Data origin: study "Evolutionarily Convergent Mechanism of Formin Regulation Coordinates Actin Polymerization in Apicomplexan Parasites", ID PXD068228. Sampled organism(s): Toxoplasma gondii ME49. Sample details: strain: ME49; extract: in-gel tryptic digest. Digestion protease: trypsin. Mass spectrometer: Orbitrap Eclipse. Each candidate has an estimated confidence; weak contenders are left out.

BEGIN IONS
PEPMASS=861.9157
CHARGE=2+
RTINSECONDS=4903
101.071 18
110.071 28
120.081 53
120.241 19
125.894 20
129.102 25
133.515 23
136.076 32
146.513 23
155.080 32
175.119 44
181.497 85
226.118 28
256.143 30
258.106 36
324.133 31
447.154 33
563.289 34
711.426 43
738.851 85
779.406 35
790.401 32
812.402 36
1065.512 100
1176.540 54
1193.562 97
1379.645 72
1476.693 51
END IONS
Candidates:
* VFPWQGNDQFTVER, probability 90%
PTMs: none; Formula: C79H111N21O23; Calculated mass: 1721.8162 Da; Precursor error: +0.4 ppm; Bonds covered: 6 of 13; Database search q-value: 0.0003; Protein: GYF domain-containing protein (TGME49_311880, A0A125YI95); Taxon: Toxoplasma gondii; Residues the ladder does not order: V1-F2, G6-D8, Q9-E13
Peaks accounted for: imm Q (101.071), imm F (120.081), y1 (175.119), y12^2 (738.851), y6 (779.406), y9 (1065.512), y10-17 (1176.540), y10 (1193.562), y11 (1379.645), y12 (1476.693)